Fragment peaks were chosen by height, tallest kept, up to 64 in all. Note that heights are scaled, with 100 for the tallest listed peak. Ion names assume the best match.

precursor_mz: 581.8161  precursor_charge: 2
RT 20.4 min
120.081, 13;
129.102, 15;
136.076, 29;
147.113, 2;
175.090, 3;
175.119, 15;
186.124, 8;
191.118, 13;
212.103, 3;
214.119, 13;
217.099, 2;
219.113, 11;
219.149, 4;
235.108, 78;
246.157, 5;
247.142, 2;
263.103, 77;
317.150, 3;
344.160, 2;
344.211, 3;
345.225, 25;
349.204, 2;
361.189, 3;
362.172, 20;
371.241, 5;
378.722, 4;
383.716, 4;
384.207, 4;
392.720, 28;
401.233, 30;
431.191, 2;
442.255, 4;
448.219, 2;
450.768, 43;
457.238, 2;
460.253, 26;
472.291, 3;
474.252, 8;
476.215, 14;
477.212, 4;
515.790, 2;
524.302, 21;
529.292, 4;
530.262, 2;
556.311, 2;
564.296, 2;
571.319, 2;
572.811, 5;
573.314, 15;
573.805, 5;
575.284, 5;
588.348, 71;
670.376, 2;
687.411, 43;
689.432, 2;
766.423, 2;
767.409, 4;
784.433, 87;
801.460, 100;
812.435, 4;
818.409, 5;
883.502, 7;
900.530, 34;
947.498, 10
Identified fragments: 120.081 is imm F; 175.119 is y1; 186.124 is internal VN-CO; 214.119 is internal VN; 219.149 is internal FV-CO; 235.108 is a2; 246.157 is y2; 247.142 is internal FV; 263.103 is b2; 344.160 is b3-H2O; 344.211 is y6++; 345.225 is y3; 361.189 is internal FVN; 362.172 is b3; 392.720 is y7-NH3++; 401.233 is y7++; 442.255 is y8-NH3++; 448.219 is a4; 450.768 is y8++; 457.238 is internal NVKD; 460.253 is y4; 476.215 is b4; 515.790 is y9-NH3++; 524.302 is y9++; 571.319 is y5-NH3; 572.811 is precursor-H2O++; 575.284 is b5; 588.348 is y5; 687.411 is y6; 784.433 is y7-NH3; 801.460 is y7; 818.409 is b7; 883.502 is y8-NH3; 900.530 is y8
Peptide: DFVNVKDVAR [almost certain]
Modified residues: none
Elemental formula: C51H83N15O16
Theoretical neutral mass: 1161.6142 Da
Precursor error: +2.9 ppm
Intensity explained: 82%
Observed mass: 1161.618 Da
Order taken from the database: none

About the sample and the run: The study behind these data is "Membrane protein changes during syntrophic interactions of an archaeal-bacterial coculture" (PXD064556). Organisms in this study: Nitratidesulfovibrio vulgaris str. Hildenborough and Methanococcus maripaludis S2. Sample details: treatment: monoculture; material: whole cells; medium: CCMA medium, anaerobic, 37 °C; time: stationary phase. Cleavage enzyme: trypsin. MS2 spectra: HCD, acquired on Orbitrap Exploris 480.